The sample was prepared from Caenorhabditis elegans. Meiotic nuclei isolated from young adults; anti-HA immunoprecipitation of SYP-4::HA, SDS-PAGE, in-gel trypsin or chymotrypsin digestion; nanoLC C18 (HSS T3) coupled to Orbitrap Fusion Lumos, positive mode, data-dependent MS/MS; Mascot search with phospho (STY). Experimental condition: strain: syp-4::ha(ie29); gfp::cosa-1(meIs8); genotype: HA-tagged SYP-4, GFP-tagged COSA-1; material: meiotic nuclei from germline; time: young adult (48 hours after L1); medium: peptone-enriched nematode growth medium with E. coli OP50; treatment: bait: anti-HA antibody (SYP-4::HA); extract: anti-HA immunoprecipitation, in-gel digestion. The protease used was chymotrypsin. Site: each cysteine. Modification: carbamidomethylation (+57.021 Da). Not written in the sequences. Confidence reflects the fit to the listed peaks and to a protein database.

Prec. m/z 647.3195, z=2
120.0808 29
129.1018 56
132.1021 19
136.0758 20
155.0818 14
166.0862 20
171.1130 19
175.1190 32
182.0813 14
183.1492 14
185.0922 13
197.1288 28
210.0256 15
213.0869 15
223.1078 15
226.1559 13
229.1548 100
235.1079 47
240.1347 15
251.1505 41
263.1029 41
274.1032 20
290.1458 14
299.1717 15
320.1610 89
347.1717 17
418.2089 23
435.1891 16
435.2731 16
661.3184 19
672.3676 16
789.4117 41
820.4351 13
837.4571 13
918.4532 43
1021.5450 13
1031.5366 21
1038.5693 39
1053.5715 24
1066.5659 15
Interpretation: DFIEKELEDR
Confidence in the match: near certain, 99%
Modified residues: none | Theoretical neutral mass: 1292.6248 Da | Precursor mass error: -0.3 ppm | Intensity explained: 27% | Cleavages seen: 6 of 9 | Protein match: Isocitrate dehydrogenase [NAD] subunit, mitochondrial (idhg-1, Q20049) | Protein's organism: Caenorhabditis elegans | Measured neutral mass: 1292.624 Da | Order not fixed by the main ion series: D1-F2, E6-E8
Peak identities: 120.0808 -> immonium F; 175.1190 -> y1; 235.1079 -> a2; 263.1029 -> b2; 290.1458 -> y2; 661.3184 -> y5; 789.4117 -> y6; 918.4532 -> y7; 1031.5366 -> y8